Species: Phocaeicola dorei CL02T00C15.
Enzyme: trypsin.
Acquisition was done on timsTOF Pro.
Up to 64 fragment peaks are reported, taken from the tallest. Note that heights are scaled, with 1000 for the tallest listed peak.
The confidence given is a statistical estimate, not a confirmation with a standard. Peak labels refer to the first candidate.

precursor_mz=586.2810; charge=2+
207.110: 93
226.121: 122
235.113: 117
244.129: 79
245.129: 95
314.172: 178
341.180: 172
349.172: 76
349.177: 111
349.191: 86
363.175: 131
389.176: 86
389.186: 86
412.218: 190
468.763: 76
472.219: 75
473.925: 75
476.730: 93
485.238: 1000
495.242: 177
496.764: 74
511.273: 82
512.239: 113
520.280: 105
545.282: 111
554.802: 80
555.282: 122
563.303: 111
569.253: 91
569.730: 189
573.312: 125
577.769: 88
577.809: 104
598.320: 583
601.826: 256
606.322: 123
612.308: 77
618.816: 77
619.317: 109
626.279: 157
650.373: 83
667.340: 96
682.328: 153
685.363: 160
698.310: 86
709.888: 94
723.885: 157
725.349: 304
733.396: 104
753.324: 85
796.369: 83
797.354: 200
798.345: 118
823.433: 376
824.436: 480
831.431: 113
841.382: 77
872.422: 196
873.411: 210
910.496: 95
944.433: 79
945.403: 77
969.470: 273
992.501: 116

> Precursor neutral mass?
With 1.00728 as the proton mass, (m/z − 1.00728) × 2 = 1170.547 Da.

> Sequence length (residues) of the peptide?
Peptide length = 10 residues.

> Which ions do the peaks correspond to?
y3 +SDK 349.17, y4 +Y 512.24, y5 +N 626.28, y6 +V 725.35, y6^2+ 363.18, y7 +F 872.42, y8 +P 969.47, y8^2+ 485.24, y2-H2O 244.13, y8-NH3^2+ 476.73, p-NH3^2+ 577.77

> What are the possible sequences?
1. MAPFVNYSDK, 0.99